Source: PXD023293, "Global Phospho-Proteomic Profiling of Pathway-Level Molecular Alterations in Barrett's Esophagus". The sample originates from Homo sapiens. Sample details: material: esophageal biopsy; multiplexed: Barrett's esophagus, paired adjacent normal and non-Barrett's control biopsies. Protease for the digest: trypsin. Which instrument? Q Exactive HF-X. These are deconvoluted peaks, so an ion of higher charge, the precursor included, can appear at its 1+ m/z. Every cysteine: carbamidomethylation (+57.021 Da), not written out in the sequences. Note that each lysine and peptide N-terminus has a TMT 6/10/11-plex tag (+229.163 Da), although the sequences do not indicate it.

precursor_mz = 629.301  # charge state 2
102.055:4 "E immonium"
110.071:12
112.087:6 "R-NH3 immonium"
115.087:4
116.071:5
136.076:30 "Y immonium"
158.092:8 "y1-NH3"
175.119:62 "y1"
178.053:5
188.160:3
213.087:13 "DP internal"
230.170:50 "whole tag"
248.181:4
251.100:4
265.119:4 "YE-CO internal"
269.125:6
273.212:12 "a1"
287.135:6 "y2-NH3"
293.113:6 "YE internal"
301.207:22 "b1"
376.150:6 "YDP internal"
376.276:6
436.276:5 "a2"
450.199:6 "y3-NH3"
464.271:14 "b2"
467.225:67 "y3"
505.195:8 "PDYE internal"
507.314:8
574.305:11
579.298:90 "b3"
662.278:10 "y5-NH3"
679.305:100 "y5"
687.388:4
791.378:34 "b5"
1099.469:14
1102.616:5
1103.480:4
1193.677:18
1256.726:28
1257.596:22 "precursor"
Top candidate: AYDPDYER (prob. 0.98)
Mods: only the fixed ones
Elemental formula: C53[13C]4H81N12[15N]O19
Measured neutral mass: 1256.587 Da
Order taken from the database: P4-D5, Y6-E7